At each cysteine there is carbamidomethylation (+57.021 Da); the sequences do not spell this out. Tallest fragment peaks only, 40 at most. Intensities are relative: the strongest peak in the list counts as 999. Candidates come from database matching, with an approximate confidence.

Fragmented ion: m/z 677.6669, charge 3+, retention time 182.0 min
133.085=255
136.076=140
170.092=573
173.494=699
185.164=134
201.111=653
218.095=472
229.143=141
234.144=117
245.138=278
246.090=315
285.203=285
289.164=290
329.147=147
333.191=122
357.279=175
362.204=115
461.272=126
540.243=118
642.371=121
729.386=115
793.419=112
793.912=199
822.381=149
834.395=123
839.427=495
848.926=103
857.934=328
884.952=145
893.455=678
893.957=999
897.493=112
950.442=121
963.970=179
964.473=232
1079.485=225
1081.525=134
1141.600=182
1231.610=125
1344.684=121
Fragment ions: immonium Y 136.076 | a2 218.095 | y2 234.144 | b2 246.090 | int. AEQ 329.147 | y3 362.204 | y4 461.272 | y12 2+ 729.386 | y13 2+ 793.419 | y7 839.427 | y14-H2O 2+ 848.926 | y14 2+ 857.934 | y15-NH3 2+ 884.952 | y15 2+ 893.455 | y15 2+ isotope 893.957 | b9 1079.485 | y10 1231.610 | y11 1344.684
Interpretation: NMAEQIIQEIYSQVQSK, carrying a sodium ion in place of a proton (+21.982 Da) at an undetermined site
Reliability: very likely, 90%
Source protein: Transketolase (Tkt, P40142)
Position in protein: 265-281
Protein's organism: Mus musculus

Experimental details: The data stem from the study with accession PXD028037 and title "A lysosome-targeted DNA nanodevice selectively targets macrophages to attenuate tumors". Species sampled: Mus musculus. The proteins were cleaved with trypsin. The instrument was Orbitrap Fusion Lumos, and the fragmentation method was HCD.